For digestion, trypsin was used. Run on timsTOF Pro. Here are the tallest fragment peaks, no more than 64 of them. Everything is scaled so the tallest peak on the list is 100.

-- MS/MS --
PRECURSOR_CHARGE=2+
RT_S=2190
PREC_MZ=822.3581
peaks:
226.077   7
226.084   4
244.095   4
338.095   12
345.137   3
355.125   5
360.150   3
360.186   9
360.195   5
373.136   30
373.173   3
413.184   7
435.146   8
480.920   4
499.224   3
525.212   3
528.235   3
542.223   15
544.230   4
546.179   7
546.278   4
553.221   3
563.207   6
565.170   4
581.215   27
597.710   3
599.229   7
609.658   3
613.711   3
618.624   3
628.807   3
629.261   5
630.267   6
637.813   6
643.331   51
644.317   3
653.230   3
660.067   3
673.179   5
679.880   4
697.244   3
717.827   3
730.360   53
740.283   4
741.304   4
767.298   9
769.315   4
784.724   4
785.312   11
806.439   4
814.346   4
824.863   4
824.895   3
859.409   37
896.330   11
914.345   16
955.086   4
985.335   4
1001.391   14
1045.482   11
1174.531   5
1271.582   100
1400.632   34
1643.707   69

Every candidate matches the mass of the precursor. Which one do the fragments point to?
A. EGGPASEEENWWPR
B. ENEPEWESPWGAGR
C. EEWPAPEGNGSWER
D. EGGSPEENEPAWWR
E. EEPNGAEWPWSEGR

The peptide is ENEPEWESPWGAGR (B). Matched b and y ions stand at 3 for A, 15 for B, 1 for C, 2 for D and 1 for E.

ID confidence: 99%
Fragment ions:
y11: 1271.58
precursor: 1643.71
y7: 730.36
y6: 643.33
y8: 859.41
y12: 1400.63
b3: 373.14
b5-18: 581.22
b7: 914.35
int. EPEW: 542.22
b8: 1001.39
y9: 1045.48
b6: 785.31
b7-18: 896.33
b6-18: 767.30
int. PEW: 413.18
b5: 599.23
y4: 360.20
y10: 1174.53
b3-18: 355.13
int. PEWES: 629.26
y5: 546.28
b2: 244.10
b2-18: 226.08
a3: 345.14